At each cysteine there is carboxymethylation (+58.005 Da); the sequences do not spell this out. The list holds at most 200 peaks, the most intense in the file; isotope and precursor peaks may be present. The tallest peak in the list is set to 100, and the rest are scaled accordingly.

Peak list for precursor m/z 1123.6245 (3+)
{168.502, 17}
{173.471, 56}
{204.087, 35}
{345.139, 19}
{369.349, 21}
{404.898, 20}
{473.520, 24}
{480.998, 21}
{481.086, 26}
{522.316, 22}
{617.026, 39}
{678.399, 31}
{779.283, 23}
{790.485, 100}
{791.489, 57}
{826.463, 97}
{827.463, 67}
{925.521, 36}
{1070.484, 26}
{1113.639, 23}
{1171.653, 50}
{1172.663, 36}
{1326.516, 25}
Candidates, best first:
- LPPNVVAVPDVVQASADADILIFVVPHQFIGK, 0.60
Assignments: b8 (790.485), y7 (826.463), y7 isotope (827.463), b8 isotope (791.489), y10 (1171.653), y8 (925.521), y10 isotope (1172.663), int ASAD (345.139)

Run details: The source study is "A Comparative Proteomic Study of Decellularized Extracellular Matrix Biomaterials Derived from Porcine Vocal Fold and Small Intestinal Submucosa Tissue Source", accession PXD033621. In terms of species, the sample is from Sus scrofa. Experimental condition: material: vocal fold; treatment: decellularized. Digestion enzyme: trypsin. Instrument: Orbitrap Fusion.